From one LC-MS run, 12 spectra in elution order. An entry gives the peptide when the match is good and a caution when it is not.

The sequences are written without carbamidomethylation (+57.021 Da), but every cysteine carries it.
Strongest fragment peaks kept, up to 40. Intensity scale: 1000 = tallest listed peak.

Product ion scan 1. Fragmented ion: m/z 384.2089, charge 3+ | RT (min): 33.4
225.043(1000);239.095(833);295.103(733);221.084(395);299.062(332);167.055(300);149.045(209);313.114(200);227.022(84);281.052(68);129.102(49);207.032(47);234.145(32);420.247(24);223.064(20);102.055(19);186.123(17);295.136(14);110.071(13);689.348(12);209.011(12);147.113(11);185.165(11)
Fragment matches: {"y1": 147.113, "y2": 234.145, "y4": 420.247, "b2": 186.123, "y1-H2O": 129.102, "y7-CH4SO": 689.348, "imm. E": 102.055}
Ranking:
* GKVIEGM[Oxidation]SVSK (90%)
Elemental formula: C48H87N13O17S

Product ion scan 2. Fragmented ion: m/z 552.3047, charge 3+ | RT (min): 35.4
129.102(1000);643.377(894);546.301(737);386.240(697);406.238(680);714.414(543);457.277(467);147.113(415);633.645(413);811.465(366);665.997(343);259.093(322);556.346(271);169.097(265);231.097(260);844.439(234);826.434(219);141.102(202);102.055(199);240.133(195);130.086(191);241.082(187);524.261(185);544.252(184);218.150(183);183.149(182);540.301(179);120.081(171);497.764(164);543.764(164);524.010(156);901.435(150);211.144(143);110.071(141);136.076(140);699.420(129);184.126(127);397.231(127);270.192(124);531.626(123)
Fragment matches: {"y1": 147.113, "y2": 218.150, "y4": 386.240, "y5": 457.277, "y6": 556.346, "y7": 643.377, "y8": 714.414, "y9": 811.465, "y9(2+)": 406.238, "b2": 259.093, "b7": 844.439, "y1-H2O": 129.102, "y1-NH3": 130.086, "y9-H2O(2+)": 397.231, "b2-H2O": 241.082, "b7-H2O": 826.434, "b9-H2O(2+)": 497.764, "a1": 102.055, "a2": 231.097, "precursor-H2O(3+)": 546.301, "internal PA-CO": 141.102, "internal PA": 169.097, "internal APA": 240.133}
Ranking:
* EEVKKETPASVAPAAK (99%)
Elemental formula: C72H123N19O25
From protein: Translation initiation factor IF-2 (infB, A0A415NFG4)
Protein positions: 206-221

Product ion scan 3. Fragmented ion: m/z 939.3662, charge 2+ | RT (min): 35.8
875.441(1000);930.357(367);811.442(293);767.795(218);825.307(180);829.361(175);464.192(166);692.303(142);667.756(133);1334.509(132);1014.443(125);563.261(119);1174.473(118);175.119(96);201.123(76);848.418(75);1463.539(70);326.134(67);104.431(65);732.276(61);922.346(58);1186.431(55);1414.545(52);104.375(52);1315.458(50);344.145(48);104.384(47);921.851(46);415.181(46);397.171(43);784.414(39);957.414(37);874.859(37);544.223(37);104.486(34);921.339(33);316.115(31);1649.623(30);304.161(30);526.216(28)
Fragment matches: {"y1": 175.119, "y2": 304.161, "y3": 464.192, "y4": 563.261, "y5": 692.303, "y6": 829.361, "y7": 957.414, "y8": 1014.443, "y9": 1174.473, "y10": 1334.509, "y10(2+)": 667.756, "y11": 1463.539, "y11(2+)": 732.276, "y12(2+)": 767.795, "y13": 1649.623, "y13(2+)": 825.307, "b3": 344.145, "b4": 415.181, "b5": 544.223, "b10": 1186.431, "b11": 1315.458, "b12": 1414.545, "b3-H2O": 326.134, "b4-H2O": 397.171, "b5-H2O": 526.216, "a2": 201.123, "precursor-H2O(2+)": 930.357, "internal DAE": 316.115}
Ranking:
* EVDAECCGQHEVCER (99%)
Elemental formula: C71H112N24O30S3
From protein: Phospholipase (DWX27_11565, A0A3E4KSF2)
Protein positions: 43-57

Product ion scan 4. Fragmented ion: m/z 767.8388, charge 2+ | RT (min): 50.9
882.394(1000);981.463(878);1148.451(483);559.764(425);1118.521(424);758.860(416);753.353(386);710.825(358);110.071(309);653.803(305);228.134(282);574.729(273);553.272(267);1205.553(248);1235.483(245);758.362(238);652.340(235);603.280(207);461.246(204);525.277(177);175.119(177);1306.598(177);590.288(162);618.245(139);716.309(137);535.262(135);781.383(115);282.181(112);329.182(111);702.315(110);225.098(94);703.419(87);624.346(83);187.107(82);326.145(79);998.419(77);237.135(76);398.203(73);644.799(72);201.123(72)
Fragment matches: {"y1": 175.119, "y9": 1148.451, "y9(2+)": 574.729, "y10": 1235.483, "y10(2+)": 618.245, "b2": 187.107, "b3-H2O": 282.181}
Ranking:
* VSISPDDEECVER (90%)
Elemental formula: C61H99N17O27S

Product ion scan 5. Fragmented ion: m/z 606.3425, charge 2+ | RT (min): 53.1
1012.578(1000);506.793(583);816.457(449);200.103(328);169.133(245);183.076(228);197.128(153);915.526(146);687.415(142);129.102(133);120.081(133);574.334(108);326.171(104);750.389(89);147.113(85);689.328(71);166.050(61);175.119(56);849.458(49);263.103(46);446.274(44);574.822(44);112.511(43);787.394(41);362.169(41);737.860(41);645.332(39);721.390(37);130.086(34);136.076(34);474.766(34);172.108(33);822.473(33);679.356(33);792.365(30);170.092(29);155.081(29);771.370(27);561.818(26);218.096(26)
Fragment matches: {"y1": 175.119, "y4": 446.274, "y5": 574.334, "y6": 687.415, "y7": 816.457, "y8": 915.526, "y9": 1012.578, "y9(2+)": 506.793, "b2": 200.103, "y10-H2O(2+)": 561.818, "b2-NH3": 183.076, "a2": 172.108, "internal PV-CO": 169.133, "internal PV": 197.128, "internal PVE": 326.171}
Ranking:
* AQPVEIQTGIR (99%)
Elemental formula: C52H90N16O17

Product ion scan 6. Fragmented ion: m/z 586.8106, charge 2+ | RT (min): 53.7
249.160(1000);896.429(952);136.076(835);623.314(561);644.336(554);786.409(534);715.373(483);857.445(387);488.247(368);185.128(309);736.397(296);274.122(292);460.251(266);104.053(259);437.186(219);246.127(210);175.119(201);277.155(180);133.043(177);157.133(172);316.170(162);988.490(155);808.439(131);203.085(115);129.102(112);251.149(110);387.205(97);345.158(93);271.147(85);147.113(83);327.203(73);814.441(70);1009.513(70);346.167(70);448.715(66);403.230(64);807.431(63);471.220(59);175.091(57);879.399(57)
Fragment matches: {"y1": 175.119, "y4": 488.247, "y6": 644.336, "y7": 715.373, "y8": 786.409, "y9": 857.445, "y10": 988.490, "b2": 185.128, "b3": 316.170, "b4": 387.205, "y4-NH3": 471.220, "a2": 157.133, "internal AMA": 274.122, "internal AMAA": 345.158, "imm. M": 104.053}
Ranking:
* LAMAAAGVPTDR (99%)
Elemental formula: C49H85N15O16S
Probable co-eluting peptide: YICIYGGAQK, charge 2, m/z 586.79; its peaks: y1 147.113, b2 277.155, y4 403.230, b3 437.186, y5 460.251, y6 623.314, y7 736.397, y8 896.429, y9 1009.513

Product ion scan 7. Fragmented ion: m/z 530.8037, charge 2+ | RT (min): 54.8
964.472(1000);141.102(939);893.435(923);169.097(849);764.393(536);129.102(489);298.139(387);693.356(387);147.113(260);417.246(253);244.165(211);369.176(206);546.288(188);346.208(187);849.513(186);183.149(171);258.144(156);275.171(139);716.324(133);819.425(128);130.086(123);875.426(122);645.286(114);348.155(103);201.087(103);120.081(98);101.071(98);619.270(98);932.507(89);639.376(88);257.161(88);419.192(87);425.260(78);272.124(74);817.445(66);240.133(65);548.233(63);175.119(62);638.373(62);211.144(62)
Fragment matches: {"y1": 147.113, "y2": 244.165, "y7": 819.425, "y8": 932.507, "b7": 817.445, "y1-H2O": 129.102, "y1-NH3": 130.086, "imm. F": 120.081}
Ranking:
* KLFDEALPK (90%)
Elemental formula: C50H81N11O14
From protein: RagB/SusD family nutrient uptake outer membrane protein (DWX27_06680, A0AAQ0LQL4)
Protein positions: 387-395

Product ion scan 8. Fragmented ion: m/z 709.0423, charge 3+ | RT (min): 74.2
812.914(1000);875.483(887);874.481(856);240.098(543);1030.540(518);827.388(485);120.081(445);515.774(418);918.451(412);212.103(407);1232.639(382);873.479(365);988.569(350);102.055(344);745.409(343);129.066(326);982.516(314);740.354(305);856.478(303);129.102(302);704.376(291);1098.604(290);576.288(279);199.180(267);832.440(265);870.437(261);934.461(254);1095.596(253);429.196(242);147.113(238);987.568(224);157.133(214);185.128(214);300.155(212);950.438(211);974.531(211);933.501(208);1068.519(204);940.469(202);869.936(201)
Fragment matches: {"y1": 147.113, "y7": 740.354, "y8": 827.388, "y9": 940.469, "y11(2+)": 576.288, "b9": 974.531, "y1-H2O": 129.102, "imm. F": 120.081}
Ranking:
* GKDVNTLVFPNLSSANSAYK (90%)
Elemental formula: C94H149N25O31

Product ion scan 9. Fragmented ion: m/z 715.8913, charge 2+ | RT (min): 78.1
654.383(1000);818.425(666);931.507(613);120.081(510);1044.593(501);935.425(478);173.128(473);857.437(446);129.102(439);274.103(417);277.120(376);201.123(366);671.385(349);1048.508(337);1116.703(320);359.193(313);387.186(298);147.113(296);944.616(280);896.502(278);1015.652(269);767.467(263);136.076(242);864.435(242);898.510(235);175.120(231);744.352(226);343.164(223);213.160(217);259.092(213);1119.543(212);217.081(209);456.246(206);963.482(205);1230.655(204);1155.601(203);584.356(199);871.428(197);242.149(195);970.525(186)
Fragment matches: {"y1": 147.113, "y8": 818.425, "y9": 931.507, "y10": 1044.593, "b2": 217.081, "b3": 274.103, "b4": 387.186, "y1-H2O": 129.102, "y2-NH3": 201.123, "a4": 359.193}
Ranking:
* TDGIIIGVDEVTAK (90%)
Elemental formula: C62H107N15O23
Probable co-eluting peptide: LGAAAIDAIM[Oxidation]EGQR, charge 2, m/z 716.37; its peaks: y1 175.120, b3 242.149, y8 935.425, y9 1048.508, y10 1119.543

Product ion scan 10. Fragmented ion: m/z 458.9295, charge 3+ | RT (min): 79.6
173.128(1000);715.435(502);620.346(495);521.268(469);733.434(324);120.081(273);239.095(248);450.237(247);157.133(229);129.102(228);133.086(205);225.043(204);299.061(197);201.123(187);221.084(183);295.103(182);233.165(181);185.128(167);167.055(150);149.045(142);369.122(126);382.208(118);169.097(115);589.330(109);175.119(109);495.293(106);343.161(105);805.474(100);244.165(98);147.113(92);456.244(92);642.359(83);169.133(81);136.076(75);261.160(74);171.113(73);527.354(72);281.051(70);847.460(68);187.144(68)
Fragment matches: {"y1": 175.119, "y4": 450.237, "y5": 521.268, "y6": 620.346, "y7": 733.434, "y8": 847.460, "b2": 261.160, "b6": 642.359, "a2": 233.165, "internal PAVN": 382.208, "internal PAVNI": 495.293, "imm. F": 120.081}
Ranking:
* IFPAVNIVASSTR (99%)
Elemental formula: C62H103N17O18
From protein: Transcription termination factor Rho (rho, A0A412YG08)
Protein positions: 625-637

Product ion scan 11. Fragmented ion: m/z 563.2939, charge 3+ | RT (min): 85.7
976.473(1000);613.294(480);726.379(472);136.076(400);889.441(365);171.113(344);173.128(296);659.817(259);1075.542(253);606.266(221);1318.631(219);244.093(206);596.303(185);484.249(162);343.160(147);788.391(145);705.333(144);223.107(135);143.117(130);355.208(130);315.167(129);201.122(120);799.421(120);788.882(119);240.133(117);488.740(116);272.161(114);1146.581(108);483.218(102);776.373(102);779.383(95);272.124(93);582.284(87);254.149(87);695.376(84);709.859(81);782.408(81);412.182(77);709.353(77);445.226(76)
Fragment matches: {"y5": 606.266, "y6": 705.333, "y7": 776.373, "y8": 889.441, "y8(2+)": 445.226, "b7": 799.421, "y14-NH3(2+)": 779.383}
Ranking:
* LTQDILDLAVANNCK (90%)
Elemental formula: C71H122N20O25S
From protein: Elongation factor Ts (tsf, A0A412XYZ8)
Protein positions: 91-105

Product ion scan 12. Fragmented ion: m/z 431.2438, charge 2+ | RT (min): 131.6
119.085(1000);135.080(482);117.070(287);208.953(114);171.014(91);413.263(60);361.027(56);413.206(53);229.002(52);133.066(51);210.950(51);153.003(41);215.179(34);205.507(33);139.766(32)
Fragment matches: {"b3": 413.263}
Ranking:
* QRKTLSE (60%)

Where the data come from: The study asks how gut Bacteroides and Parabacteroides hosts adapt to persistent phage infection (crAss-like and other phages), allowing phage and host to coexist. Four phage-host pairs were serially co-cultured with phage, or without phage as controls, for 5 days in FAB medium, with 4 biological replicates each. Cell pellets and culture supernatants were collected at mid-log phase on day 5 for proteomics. Enzyme used for proteolysis: trypsin. The mass spectrometer used was Orbitrap Exploris 480, with HCD as the fragmentation method.